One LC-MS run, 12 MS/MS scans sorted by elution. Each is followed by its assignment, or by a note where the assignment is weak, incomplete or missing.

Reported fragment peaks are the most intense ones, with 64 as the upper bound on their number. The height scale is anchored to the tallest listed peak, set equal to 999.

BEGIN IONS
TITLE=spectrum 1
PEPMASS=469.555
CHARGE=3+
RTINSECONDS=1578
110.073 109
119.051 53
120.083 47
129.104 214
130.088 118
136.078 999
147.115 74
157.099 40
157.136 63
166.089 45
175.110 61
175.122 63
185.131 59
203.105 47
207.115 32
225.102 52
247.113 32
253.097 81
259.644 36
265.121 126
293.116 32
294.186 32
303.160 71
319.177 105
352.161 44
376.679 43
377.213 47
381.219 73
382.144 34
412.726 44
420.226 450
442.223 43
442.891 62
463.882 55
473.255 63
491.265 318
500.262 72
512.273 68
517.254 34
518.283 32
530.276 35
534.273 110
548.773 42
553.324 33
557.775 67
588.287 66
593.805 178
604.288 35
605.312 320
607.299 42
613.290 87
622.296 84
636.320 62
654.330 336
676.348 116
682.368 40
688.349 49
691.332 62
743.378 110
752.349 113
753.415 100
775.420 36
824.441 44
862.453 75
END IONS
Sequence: YEDHSVASHSFK 0.99
Interpreted peaks:
| m/z | ion |
|---|---|
| 110.073 | Imm-H |
| 120.083 | Imm-F |
| 129.104 | y_1-18 |
| 130.088 | y_1-17 |
| 136.078 | Imm-Y |
| 147.115 | y_1 |
| 225.102 | int. HS |
| 253.097 | int. DH |
| 259.644 | y_4^2+ |
| 265.121 | a_2 |
| 293.116 | b_2 |
| 294.186 | y_2 |
| 303.160 | y_5^2+ |
| 381.219 | y_3 |
| 382.144 | int. EDH |
| 463.882 | precursor-17^3+ |
| 500.262 | y_9^2+ |
| 518.283 | y_4 |
| 548.773 | y_10-18^2+ |
| 557.775 | y_10^2+ |
| 588.287 | y_5-17 |
| 605.312 | y_5 |
| 613.290 | y_11-18^2+ |
| 622.296 | y_11^2+ |
| 676.348 | y_6 |
| 775.420 | y_7 |
| 862.453 | y_8 |
Probable second peptide in the scan: KFSGNAM[+15.9949]YATSGR (3+, m/z 469.23): y_1 175.122, y_3 319.177, y_4 420.226, y_5 491.265, b_5 534.273, y_6 654.330, b_7 752.349

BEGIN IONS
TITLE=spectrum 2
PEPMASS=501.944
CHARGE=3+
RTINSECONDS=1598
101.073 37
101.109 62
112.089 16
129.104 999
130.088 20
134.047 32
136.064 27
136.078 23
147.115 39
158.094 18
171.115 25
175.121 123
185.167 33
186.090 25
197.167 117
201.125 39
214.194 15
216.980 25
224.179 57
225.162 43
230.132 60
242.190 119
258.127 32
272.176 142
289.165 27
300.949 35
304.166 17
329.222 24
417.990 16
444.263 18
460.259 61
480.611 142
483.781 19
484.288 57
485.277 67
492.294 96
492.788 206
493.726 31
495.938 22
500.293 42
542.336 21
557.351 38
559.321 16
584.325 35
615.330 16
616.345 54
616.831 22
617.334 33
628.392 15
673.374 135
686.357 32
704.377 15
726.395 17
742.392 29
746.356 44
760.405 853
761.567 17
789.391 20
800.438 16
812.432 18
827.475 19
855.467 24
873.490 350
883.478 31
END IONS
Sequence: RVSTLM[+15.9949]GDKVEPR 0.90
Interpreted peaks:
| m/z | ion |
|---|---|
| 101.109 | Imm-K |
| 112.089 | Imm-R-17 |
| 158.094 | y_1-17 |
| 175.121 | y_1 |
| 272.176 | y_2 |
| 444.263 | b_4 |
| 480.611 | precursor-64^3+ |
| 495.938 | precursor-18^3+ |
| 500.293 | y_4 |
| 557.351 | b_5 |
| 616.831 | b_11^2+ |
| 617.334 | b_11^2+ isotope |
| 628.392 | y_5 |
| 726.395 | y_6-17 |
| 800.438 | y_7 |
| 883.478 | y_8-64 |
Probable second peptide in the scan: KISGGVGVER (2+, m/z 501.30): b_2 242.190, y_2 304.166, b_3 329.222, y_4 460.259, b_6 542.336, y_7 673.374, y_8 760.405, b_9 827.475, y_9 873.490

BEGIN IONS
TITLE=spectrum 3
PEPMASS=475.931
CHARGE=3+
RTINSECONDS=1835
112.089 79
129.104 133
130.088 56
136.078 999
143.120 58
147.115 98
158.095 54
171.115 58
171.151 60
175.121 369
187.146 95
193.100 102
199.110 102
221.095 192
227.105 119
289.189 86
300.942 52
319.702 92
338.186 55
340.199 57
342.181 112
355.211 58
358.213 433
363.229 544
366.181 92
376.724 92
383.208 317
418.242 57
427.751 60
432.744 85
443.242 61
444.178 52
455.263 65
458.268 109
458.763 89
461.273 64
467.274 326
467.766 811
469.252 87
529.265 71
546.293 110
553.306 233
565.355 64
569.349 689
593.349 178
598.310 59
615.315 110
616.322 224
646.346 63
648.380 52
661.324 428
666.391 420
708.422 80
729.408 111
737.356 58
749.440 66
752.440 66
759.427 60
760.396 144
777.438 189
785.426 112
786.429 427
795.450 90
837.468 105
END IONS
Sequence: TPKPEIVDQEAAK 0.99
Interpreted peaks:
| m/z | ion |
|---|---|
| 129.104 | y_1-18 |
| 130.088 | y_1-17 |
| 147.115 | y_1 |
| 171.115 | a_2 |
| 199.110 | b_2 |
| 289.189 | y_3 |
| 529.265 | y_5-17 |
| 546.293 | y_5 |
| 553.306 | b_5 |
| 648.380 | b_6-18 |
| 661.324 | y_6 |
| 666.391 | b_6 |
| 760.396 | y_7 |

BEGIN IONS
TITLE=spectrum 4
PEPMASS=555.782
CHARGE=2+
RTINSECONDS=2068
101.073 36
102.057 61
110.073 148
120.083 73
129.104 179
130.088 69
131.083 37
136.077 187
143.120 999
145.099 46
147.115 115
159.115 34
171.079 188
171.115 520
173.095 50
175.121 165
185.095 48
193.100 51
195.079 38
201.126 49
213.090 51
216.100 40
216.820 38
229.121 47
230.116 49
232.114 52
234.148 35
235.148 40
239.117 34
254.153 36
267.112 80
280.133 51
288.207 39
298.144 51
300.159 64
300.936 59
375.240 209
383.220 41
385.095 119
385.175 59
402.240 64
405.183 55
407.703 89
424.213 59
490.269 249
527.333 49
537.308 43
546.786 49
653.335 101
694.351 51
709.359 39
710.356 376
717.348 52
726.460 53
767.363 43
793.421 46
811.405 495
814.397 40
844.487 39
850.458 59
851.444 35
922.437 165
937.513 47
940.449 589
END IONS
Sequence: AVETGYDSIR 0.99
Interpreted peaks:
| m/z | ion |
|---|---|
| 102.057 | Imm-E |
| 136.077 | Imm-Y |
| 143.120 | a_2 |
| 171.115 | b_2 |
| 175.121 | y_1 |
| 201.126 | int. SI |
| 229.121 | int. VE |
| 288.207 | y_2 |
| 300.159 | b_3 |
| 375.240 | y_3 |
| 490.269 | y_4 |
| 653.335 | y_5 |
| 710.356 | y_6 |
| 811.405 | y_7 |
| 922.437 | y_8-18 |
| 940.449 | y_8 |

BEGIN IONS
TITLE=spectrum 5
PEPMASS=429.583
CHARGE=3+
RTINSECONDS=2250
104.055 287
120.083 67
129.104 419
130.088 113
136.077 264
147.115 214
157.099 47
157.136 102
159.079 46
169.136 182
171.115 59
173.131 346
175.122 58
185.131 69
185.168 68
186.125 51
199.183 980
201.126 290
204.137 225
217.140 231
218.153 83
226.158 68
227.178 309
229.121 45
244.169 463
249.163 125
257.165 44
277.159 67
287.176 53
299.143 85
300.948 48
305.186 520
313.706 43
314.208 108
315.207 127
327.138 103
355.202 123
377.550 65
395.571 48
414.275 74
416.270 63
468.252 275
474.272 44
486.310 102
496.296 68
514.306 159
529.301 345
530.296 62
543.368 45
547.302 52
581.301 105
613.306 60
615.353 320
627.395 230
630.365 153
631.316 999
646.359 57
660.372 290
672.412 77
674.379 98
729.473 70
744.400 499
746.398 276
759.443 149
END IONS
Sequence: KQVASIMGVEPK 0.90
Interpreted peaks:
| m/z | ion |
|---|---|
| 104.055 | Imm-M |
| 120.083 | b_2-18^2+ |
| 129.104 | y_1-18 |
| 130.088 | y_1-17 |
| 147.115 | y_1 |
| 226.158 | y_2-18 |
| 244.169 | y_2 |
| 257.165 | b_2 |
| 355.202 | y_3-18 |
| 486.310 | a_5 |
| 496.296 | b_5-18 |
| 514.306 | b_5 |
| 529.301 | y_5 |
| 627.395 | b_6 |
Probable second peptide in the scan: ILYYTGK (2+, m/z 429.25): y_2 204.137, b_2 227.178, y_3 305.186, y_4 468.252, y_5 631.316, y_6 744.400

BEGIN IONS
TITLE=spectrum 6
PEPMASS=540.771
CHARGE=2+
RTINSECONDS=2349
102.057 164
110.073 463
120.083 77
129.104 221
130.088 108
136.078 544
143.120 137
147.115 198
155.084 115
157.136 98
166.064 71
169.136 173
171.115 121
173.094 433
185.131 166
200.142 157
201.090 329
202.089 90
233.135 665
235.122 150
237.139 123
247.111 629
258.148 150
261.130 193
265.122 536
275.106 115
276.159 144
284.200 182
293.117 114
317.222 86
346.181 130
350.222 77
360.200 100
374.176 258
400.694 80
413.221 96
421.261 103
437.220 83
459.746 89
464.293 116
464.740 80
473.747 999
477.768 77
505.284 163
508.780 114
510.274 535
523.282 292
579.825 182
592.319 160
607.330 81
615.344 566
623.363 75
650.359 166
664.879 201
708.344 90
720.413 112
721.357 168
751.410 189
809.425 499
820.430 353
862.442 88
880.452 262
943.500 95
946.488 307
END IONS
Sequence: AEETGEFGLK 0.90
Interpreted peaks:
| m/z | ion |
|---|---|
| 102.057 | Imm-E |
| 120.083 | Imm-F |
| 129.104 | y_1-18 |
| 130.088 | y_1-17 |
| 147.115 | y_1 |
| 173.094 | a_2 |
| 201.090 | b_2 |
| 317.222 | y_3 |
| 464.293 | y_4 |
| 650.359 | y_6 |
| 751.410 | y_7 |
| 862.442 | y_8-18 |
| 880.452 | y_8 |
Probable second peptide in the scan: EYVALVHGEIPHEK (3+, m/z 540.96): y_2 276.159, b_2 293.117, y_3 413.221, y_4 510.274, y_5 623.363, y_7 809.425, y_8 946.488

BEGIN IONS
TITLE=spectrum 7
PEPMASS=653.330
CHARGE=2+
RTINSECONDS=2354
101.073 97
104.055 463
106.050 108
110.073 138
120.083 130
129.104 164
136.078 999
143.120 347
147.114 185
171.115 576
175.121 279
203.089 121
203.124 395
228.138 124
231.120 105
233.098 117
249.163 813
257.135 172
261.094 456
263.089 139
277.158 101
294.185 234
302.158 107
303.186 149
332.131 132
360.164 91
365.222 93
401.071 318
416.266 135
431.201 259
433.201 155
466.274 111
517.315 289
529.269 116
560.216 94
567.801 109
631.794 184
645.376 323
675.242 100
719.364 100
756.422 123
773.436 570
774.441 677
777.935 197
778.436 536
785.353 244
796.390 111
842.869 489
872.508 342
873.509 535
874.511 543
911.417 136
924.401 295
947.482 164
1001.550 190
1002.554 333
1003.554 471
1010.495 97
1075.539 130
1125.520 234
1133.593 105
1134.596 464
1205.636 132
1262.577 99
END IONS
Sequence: MVQDIETNIDK 0.90
Interpreted peaks:
| m/z | ion |
|---|---|
| 101.073 | Imm-Q |
| 104.055 | Imm-M |
| 129.104 | y_1-18 |
| 147.114 | y_1 |
| 203.124 | a_2 |
| 231.120 | b_2 |
| 529.269 | y_9-18^2+ |
| 719.364 | y_6 |
| 947.482 | y_8 |
| 1075.539 | y_9 |
Probable second peptide in the scan: VAMEVQQTLQR (2+, m/z 651.86): b_2 171.115, y_1 175.121, b_3 302.158, y_3 416.266, b_4 431.201, y_4 517.315, y_5 645.376, y_6 773.436, y_7 872.508, y_8 1001.550

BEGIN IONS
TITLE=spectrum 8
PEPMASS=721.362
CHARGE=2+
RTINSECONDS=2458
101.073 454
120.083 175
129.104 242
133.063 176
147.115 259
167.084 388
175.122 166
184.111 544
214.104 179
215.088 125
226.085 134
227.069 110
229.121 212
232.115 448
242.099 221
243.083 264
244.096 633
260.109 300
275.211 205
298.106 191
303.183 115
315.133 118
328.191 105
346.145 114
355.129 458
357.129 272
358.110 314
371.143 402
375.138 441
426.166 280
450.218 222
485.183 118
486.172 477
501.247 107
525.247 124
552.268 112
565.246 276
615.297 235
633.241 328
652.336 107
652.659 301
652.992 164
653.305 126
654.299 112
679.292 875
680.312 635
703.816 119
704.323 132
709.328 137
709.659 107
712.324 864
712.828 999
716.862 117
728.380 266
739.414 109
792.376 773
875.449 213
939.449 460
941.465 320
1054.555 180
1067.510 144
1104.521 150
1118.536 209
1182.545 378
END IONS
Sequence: QMQLSDFTTDKK 0.90
Interpreted peaks:
| m/z | ion |
|---|---|
| 101.073 | a_1 |
| 120.083 | Imm-F |
| 129.104 | y_1-18 |
| 147.115 | y_1 |
| 232.115 | a_2 |
| 242.099 | b_2-18 |
| 243.083 | b_2-17 |
| 260.109 | b_2 |
| 275.211 | y_2 |
| 371.143 | b_3-17 |
| 739.414 | y_6 |
| 941.465 | y_8 |
| 1054.555 | y_9 |
Probable second peptide in the scan: QMDQFLNDM[+15.9949]QR (2+, m/z 721.32): y_1 175.122, y_2 303.183, b_3 375.138, y_3 450.218, y_4 565.246, y_5 679.292, y_6 792.376, y_7 939.449, y_8 1067.510

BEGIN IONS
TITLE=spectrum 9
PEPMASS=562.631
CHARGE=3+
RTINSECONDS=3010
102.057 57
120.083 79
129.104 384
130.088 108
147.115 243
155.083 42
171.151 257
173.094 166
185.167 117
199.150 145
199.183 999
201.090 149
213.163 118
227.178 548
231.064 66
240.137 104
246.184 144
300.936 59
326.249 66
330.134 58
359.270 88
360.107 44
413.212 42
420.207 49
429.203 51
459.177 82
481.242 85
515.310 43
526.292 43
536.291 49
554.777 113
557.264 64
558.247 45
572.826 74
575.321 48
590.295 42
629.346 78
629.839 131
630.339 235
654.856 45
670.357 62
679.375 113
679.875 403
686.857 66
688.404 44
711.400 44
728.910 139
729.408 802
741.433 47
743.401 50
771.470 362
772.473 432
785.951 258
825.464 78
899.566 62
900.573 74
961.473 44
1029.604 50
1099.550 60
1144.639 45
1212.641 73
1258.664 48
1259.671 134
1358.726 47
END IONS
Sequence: AELDSVM[+15.9949]VHLAESLR 0.90
Interpreted peaks:
| m/z | ion |
|---|---|
| 102.057 | Imm-E |
| 173.094 | a_2 |
| 201.090 | b_2 |
| 429.203 | b_4 |
| 536.291 | y_9^2+ |
| 575.321 | y_5 |
| 629.346 | y_11^2+ |
| 654.856 | y_12-64^2+ |
| 686.857 | y_12^2+ |
| 688.404 | y_6 |
| 711.400 | y_13-64^2+ |
| 743.401 | y_13^2+ |
| 825.464 | y_7 |
Probable second peptide in the scan: ILVVDDEKPISDIVK (3+, m/z 561.66): y_1 147.115, b_2 227.178, y_2 246.184, b_3 326.249, y_3 359.270, y_7 771.470, y_8 899.566, y_11 1258.664

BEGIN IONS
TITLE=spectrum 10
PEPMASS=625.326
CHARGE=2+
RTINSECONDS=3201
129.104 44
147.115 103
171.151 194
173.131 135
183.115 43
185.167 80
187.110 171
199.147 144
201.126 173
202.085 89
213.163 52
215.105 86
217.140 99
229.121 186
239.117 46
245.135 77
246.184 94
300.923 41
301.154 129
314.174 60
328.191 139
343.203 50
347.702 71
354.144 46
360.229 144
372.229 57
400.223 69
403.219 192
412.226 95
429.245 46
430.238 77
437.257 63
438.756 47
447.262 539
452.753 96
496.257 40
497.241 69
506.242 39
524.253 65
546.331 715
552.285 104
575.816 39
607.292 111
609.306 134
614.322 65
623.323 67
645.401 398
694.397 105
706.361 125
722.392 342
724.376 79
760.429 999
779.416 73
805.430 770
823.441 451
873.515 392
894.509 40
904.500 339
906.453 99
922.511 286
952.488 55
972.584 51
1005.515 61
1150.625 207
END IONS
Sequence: MLVSALAEMER 0.60
Interpreted peaks:
| m/z | ion |
|---|---|
| 217.140 | a_2 |
| 245.135 | b_2 |
| 906.453 | y_8 |
| 1005.515 | y_9 |

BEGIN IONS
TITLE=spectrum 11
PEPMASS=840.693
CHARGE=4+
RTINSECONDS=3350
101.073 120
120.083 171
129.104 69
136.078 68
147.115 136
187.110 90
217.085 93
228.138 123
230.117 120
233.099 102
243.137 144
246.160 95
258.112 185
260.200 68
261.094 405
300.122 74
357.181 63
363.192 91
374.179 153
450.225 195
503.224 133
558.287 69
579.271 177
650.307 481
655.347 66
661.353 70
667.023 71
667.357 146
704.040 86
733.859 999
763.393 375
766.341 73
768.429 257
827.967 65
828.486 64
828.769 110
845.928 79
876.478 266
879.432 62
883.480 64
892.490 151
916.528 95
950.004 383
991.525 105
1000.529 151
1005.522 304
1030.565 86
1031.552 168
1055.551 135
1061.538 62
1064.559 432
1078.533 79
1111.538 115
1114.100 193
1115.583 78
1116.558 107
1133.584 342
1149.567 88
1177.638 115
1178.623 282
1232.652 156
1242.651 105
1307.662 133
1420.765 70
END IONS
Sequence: FAIEHGIRPVVGTTGFTDTQVQELIAESSEK 0.90
Interpreted peaks:
| m/z | ion |
|---|---|
| 101.073 | Imm-Q |
| 120.083 | Imm-F |
| 129.104 | y_1-18 |
| 147.115 | y_1 |
| 217.085 | int. TD |
| 228.138 | int. QV |
| 230.117 | int. TQ |
| 243.137 | int. IE |
| 258.112 | int. QE |
| 357.181 | int. VQE |
| 363.192 | y_3 |
| 450.225 | y_4 |
| 558.287 | y_10-18^2+ |
| 579.271 | y_5 |
| 650.307 | y_6 |
| 667.357 | b_19^3+ |
| 763.393 | y_7 |
| 768.429 | b_15^2+ |
| 828.769 | b_23^3+ |
| 876.478 | y_8 |
| 883.480 | b_17-18^2+ |
| 892.490 | b_17^2+ |
| 950.004 | b_18^2+ |
| 991.525 | b_19-18^2+ |
| 1000.529 | b_19^2+ |
| 1005.522 | y_9 |
| 1055.551 | b_20-18^2+ |
| 1064.559 | b_20^2+ |
| 1114.100 | b_21^2+ |
| 1115.583 | y_10-18 |
| 1116.558 | y_10-17 |
| 1133.584 | y_10 |
| 1232.652 | y_11 |
| 1242.651 | b_23^2+ |

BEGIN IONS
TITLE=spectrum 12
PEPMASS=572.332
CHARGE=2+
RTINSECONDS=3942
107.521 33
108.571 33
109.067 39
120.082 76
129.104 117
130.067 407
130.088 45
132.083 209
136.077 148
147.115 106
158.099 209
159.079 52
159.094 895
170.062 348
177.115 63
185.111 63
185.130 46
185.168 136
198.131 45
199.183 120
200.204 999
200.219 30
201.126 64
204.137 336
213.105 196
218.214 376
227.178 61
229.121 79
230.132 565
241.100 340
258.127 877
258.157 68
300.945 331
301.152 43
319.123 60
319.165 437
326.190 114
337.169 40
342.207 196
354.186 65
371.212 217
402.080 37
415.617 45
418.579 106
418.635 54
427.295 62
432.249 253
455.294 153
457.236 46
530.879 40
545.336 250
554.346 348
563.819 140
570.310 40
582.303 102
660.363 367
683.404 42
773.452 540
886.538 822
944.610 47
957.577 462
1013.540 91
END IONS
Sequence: WALLDLIDGK 0.99
Interpreted peaks:
| m/z | ion |
|---|---|
| 129.104 | y_1-18 |
| 130.088 | y_1-17 |
| 147.115 | y_1 |
| 159.094 | Imm-W |
| 185.130 | int. AL |
| 199.183 | int. LL-28 |
| 201.126 | int. LD-28 |
| 204.137 | y_2 |
| 227.178 | int. LL |
| 229.121 | int. LD |
| 230.132 | a_2 |
| 258.127 | b_2 |
| 301.152 | y_3-18 |
| 319.165 | y_3 |
| 342.207 | int. LLD |
| 371.212 | b_3 |
| 432.249 | y_4 |
| 455.294 | int. LLDL |
| 457.236 | int. DLID |
| 545.336 | y_5 |
| 563.819 | precursor-17^2+ |
| 660.363 | y_6 |
| 773.452 | y_7 |
| 886.538 | y_8 |
| 957.577 | y_9 |

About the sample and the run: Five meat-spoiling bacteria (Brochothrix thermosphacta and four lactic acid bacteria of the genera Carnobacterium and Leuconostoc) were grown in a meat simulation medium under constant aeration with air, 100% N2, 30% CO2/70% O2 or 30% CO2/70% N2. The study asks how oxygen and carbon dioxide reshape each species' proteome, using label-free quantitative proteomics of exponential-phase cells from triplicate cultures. Sample conditions: material: bacterial cells; medium: meat simulation medium; time: exponential growth phase. Cleavage enzyme: trypsin. The spectra come from Q Exactive HF-X, and fragmentation was by HCD.